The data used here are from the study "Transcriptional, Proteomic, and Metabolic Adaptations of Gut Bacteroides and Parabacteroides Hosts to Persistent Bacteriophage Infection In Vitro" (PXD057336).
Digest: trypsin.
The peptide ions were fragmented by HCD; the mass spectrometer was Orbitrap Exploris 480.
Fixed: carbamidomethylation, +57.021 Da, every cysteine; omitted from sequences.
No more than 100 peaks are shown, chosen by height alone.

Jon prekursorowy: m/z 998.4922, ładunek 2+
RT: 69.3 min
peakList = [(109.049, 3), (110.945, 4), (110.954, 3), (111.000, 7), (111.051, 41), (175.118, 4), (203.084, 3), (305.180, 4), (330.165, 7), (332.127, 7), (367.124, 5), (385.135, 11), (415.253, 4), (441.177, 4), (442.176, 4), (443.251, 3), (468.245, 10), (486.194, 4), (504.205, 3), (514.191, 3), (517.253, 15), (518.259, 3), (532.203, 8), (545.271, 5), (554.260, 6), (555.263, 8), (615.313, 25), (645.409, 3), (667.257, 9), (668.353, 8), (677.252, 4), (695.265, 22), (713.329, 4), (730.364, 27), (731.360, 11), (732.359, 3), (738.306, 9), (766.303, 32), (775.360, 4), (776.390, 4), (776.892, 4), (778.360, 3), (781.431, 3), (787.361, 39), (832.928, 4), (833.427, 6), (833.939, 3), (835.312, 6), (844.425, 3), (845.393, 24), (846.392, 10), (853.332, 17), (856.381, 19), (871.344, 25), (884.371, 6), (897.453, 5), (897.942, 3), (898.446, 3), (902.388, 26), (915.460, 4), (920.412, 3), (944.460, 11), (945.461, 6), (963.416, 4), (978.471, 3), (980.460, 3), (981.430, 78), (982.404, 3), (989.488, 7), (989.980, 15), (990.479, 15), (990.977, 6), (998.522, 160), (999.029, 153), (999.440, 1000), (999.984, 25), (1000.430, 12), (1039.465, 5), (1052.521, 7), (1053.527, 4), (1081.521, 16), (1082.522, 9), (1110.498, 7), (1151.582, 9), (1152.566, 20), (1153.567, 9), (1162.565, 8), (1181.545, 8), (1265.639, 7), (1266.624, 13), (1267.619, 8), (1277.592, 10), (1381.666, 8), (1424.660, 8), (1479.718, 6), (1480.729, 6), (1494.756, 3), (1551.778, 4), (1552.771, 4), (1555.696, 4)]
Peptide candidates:
  MAELGTQLAHVDGGVPNMR, 0.99
PTMs: none
Precursor mass error: +1.6 ppm
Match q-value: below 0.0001
Observed mass: 1994.970 Da
Residues the ladder does not order: M1-A2, T6-Q7, G13-V15, P16-M18
Explained peaks: y1 (175.118); b2 (203.084); b3 (332.127); y4 (517.253); y4 isotope (518.259); b7-H2O (713.329); y7 (730.364); y15 2+ (776.390); y15 2+ isotope (776.892); y16 2+ (832.928); y16 2+ isotope (833.427); b8 (844.425); y8 (845.393); y8 isotope (846.392); y17 2+ (897.453); b9 (915.460); y9 (944.460); y9 isotope (945.461); parent-H2O 2+ (989.488); parent-NH3 2+ (989.980); parent-NH3 2+ isotope (990.479); parent-NH3 2+ 2nd isotope (990.977); b10 (1052.521); b10 isotope (1053.527); y10 (1081.521); y10 isotope (1082.522); b11 (1151.582); y11 (1152.566); y11 isotope (1153.567); y12 (1265.639); b12 (1266.624); b12 isotope (1267.619); b15 (1479.718); b15 isotope (1480.729); y14 (1494.756); y15 (1551.778); y15 isotope (1552.771)
Apparently also in the isolation window: ITDIMFDGTDEDLRQTK, 2+, precursor 999.48. Ions: b3 (330.165); b4 (443.251); y5 (645.409); y10 (1162.565); y11 (1277.592); y12 (1424.660); y13 (1555.696)